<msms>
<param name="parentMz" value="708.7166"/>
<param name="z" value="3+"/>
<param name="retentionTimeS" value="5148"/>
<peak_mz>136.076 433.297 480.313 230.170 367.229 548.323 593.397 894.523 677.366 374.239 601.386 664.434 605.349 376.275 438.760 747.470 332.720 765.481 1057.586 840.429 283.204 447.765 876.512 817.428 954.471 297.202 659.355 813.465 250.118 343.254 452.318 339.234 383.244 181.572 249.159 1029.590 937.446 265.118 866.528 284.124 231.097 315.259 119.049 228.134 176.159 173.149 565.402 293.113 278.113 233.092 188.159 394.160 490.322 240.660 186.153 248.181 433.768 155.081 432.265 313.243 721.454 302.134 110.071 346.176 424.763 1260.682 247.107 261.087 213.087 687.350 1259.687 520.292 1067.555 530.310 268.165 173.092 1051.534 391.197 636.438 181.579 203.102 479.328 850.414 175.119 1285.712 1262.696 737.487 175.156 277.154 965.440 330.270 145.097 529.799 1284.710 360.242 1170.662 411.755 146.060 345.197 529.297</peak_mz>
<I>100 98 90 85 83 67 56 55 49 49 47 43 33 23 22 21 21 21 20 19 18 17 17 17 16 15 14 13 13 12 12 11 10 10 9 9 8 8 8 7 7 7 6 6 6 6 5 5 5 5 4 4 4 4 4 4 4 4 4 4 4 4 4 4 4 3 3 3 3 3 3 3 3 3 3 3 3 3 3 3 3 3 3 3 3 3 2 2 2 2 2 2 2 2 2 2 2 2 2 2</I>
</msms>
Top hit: (tmt)-HIIATEYLNYEDGK(tmt)
Conf.: 0.99
PTMs: a TMT 6/10/11-plex tag on the N-terminus and a TMT 6/10/11-plex tag on K14
Mass error: -1.2 ppm
Cleavages seen: 13 of 13
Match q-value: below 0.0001
Protein's organism: Mus musculus
Measured neutral mass: 2123.128 Da
Fragment ions:
m/z 376.275: y1
m/z 433.297: y2
m/z 548.323: y3
m/z 677.366: y4
m/z 840.429: y5
m/z 954.471: y6
m/z 1067.555: y7
m/z 367.229: b1
m/z 480.313: b2
m/z 240.660: b2^2
m/z 593.397: b3
m/z 297.202: b3^2
m/z 664.434: b4
m/z 332.720: b4^2
m/z 765.481: b5
m/z 383.244: b5^2
m/z 894.523: b6
m/z 447.765: b6^2
m/z 1057.586: b7
m/z 529.297: b7^2
m/z 1170.662: b8
m/z 1284.710: b9
m/z 530.310: y3-H2O
m/z 659.355: y4-H2O
m/z 937.446: y6-NH3
m/z 747.470: b5-H2O
m/z 374.239: b5-H2O^2
m/z 876.512: b6-H2O
m/z 438.760: b6-H2O^2
m/z 520.292: b7-H2O^2
m/z 339.234: a1
m/z 452.318: a2
m/z 565.402: a3
m/z 636.438: a4
m/z 737.487: a5
m/z 866.528: a6
m/z 1029.590: a7
m/z 145.097: int. AT-CO
m/z 155.081: int. AT-H2O
m/z 173.092: int. AT
m/z 203.102: int. TE-CO
m/z 213.087: int. TE-H2O
m/z 228.134: int. LN
m/z 231.097: int. TE
m/z 249.159: int. YL-CO
m/z 250.118: int. NY-CO
m/z 265.118: int. EY-CO
m/z 277.154: int. YL
m/z 278.113: int. NY
m/z 284.124: int. ATE-H2O
m/z 293.113: int. EY
m/z 302.134: int. ATE
m/z 391.197: int. YLN
m/z 394.160: int. TEY
m/z 110.071: imm. H
m/z 136.076: imm. Y
m/z 230.170: cleaved tag
m/z 529.799: b7^2+i
m/z 1285.712: b9+i

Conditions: Sample source (organism): Mus musculus. Recorded for this sample: strain: C57BL/6J background; material: hippocampus; time: postnatal day 20; extract: total proteome (phospho-enrichment flow-through), high-pH reversed-phase fraction; tmt mix: 5 control and 5 Ndr1/2 double knockout hippocampi; fraction: high-pH fraction 4. The proteins underwent trypsin digestion. Fragmentation was carried out by HCD, with Orbitrap Eclipse as the instrument.